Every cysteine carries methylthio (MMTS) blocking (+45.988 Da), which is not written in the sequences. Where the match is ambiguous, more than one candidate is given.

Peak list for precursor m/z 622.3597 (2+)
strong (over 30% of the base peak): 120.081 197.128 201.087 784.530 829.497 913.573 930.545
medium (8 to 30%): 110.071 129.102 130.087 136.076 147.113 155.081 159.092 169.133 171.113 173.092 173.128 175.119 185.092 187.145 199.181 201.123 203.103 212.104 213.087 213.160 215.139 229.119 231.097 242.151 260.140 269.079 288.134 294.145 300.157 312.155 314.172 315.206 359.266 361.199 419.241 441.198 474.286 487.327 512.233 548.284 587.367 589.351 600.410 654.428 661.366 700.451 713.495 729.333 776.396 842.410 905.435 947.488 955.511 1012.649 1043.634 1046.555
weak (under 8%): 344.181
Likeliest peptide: AEITELILWR (0.99)
Calculated mass: 1242.6972 Da | Precursor mass error: +6.1 ppm | Matched intensity: 28% | Cleavages seen: 8 of 9 | Protein: Transmembrane protein with metallophosphoesterase domain (Tmppe, A0A8I6A1H4) | Location: 437-446 | Protein's organism: Rattus norvegicus | Residues the ladder does not order: A1-E2
Ion assignments:
930.545: y7
201.087: b2
829.497: y6
700.451: y5
173.092: a2
587.367: y4
1043.634: y8
175.119: y1
474.286: y3
159.092: immonium W
361.199: y2
314.172: b3
344.181: internal-EIT

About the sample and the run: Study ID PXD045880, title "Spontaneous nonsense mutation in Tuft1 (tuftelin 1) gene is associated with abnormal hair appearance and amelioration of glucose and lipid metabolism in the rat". The sample derives from Rattus norvegicus. Experimental condition: strain: BXH6 recombinant inbred; material: liver; genotype: wild type. The proteins had been digested by trypsin. Precursors were fragmented using HCD; instrument: Orbitrap Exploris 480.